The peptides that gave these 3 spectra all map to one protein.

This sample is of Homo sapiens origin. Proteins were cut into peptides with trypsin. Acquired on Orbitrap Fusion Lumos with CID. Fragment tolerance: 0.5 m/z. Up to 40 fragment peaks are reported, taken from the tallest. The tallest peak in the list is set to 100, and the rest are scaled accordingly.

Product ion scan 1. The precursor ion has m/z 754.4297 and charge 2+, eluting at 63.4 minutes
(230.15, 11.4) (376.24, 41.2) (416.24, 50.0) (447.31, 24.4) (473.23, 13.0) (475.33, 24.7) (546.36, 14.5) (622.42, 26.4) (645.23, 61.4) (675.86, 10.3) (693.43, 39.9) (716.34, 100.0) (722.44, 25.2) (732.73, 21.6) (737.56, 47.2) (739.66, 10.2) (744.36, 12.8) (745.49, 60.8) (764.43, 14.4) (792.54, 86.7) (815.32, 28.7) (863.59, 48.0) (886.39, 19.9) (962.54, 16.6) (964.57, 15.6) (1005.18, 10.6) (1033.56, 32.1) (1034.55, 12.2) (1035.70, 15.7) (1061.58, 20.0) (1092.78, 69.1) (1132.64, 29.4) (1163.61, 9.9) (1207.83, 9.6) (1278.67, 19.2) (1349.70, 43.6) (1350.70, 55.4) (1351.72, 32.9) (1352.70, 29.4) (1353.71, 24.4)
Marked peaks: 376.24 (y1+) | 475.33 (y2+) | 622.42 (y3+) | 693.43 (y4+) | 792.54 (y5+) | 964.57 (y7+) | 1035.70 (y8+) | 473.23 (b2+) | 716.34 (b5+) | 815.32 (b6+) | 886.39 (b7+) | 1033.56 (b8+) | 1132.64 (b9+ or y9-NH3+) | 745.49 (parent-H2O++) | 1034.55 (b8+ M+1)
Best hit: [TMT6plex]-ENAGDVAFVK[TMT6plex]
Match probability: 99%
Not ruled out: none close

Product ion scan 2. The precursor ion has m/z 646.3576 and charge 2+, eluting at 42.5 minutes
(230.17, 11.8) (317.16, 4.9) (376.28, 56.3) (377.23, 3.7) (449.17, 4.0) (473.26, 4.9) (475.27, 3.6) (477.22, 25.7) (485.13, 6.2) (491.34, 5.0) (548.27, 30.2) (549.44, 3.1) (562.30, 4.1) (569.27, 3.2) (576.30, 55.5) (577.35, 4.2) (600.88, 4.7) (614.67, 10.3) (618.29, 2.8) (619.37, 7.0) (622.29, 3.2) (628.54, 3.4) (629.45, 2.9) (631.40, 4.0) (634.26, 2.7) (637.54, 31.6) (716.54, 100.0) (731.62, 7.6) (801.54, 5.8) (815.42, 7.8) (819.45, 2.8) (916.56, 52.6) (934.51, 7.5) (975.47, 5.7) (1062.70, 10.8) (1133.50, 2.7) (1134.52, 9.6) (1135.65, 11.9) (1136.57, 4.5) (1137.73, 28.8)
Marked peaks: 376.28 (y1+) | 491.34 (y2+) | 562.30 (y3+) | 619.37 (y4+) | 716.54 (y5+) | 815.42 (y6+) | 975.47 (y7+) | 317.16 (b1+) | 477.22 (b2+) | 576.30 (b3+) | 801.54 (b6+) | 916.56 (b7+) | 473.26 (y2-H2O+) | 449.17 (a2+) | 548.27 (a3+) | 637.54 (parent-H2O++) | 377.23 (y1+ M+1) | 577.35 (b3+ M+1)
Best hit: [TMT6plex]-SC[Carbamidomethyl]VPGADK[TMT6plex]
Match probability: 99%
Not ruled out: none close

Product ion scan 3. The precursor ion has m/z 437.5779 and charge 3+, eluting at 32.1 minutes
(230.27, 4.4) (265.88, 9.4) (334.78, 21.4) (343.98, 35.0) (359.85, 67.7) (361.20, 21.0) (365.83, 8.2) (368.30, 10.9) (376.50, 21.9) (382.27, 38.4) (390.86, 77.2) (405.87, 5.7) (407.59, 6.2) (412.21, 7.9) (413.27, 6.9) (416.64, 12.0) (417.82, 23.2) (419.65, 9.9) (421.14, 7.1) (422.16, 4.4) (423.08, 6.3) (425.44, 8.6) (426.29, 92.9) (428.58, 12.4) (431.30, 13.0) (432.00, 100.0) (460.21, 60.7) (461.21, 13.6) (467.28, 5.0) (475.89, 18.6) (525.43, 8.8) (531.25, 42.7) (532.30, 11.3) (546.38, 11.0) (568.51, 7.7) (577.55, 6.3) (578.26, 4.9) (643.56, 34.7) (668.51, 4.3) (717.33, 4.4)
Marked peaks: 460.21 (y4+) | 531.25 (y5+) | 334.78 (y6++) | 390.86 (b5++) | 426.29 (b6++) | 525.43 (b8++) | 431.30 (y8-H2O++) | 361.20 (y3+ or b1+) | 475.89 (y9++ or b7++) | 461.21 (y4+ M+1) | 532.30 (y5+ M+1)
Best hit: [TMT6plex]-MAPNHAVVSR
Match probability: 99%
Not ruled out: none close

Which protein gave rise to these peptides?
Lactotransferrin (LTF, P02788).

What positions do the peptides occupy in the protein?
SCVPGADK (175-182), ENAGDVAFVK (556-565), MAPNHAVVSR (612-621).

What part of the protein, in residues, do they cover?
In residues: 28 of 710, or 4%.